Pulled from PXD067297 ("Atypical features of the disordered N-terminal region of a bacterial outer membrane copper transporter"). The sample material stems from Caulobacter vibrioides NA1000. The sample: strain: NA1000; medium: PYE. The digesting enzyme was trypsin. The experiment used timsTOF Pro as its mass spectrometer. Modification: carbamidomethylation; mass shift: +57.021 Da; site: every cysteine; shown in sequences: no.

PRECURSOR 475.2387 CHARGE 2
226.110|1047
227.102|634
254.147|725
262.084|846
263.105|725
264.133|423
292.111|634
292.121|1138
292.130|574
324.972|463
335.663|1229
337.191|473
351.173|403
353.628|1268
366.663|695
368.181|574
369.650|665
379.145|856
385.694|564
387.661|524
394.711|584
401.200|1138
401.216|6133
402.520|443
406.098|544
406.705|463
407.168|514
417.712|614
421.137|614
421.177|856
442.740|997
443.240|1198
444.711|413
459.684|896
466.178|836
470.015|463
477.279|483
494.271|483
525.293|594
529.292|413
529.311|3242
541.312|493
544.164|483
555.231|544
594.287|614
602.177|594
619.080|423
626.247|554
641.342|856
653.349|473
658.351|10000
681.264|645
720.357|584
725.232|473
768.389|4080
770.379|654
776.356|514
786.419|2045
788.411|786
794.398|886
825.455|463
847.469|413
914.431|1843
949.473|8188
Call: YQEKPER (confidence 0.95)
Mods: none | Calculated monoisotopic mass: 948.4665 Da | Share of listed intensity explained: 49% | Bonds covered: 4 of 6 | Taxon: Caulobacter vibrioides
Interpreted peaks: 401.216 is y3, 529.311 is y4, 658.351 is y5, 786.419 is y6, 292.130 is b2, 421.177 is b3, 768.389 is y6-H2O, 264.133 is a2, 949.473 is precursor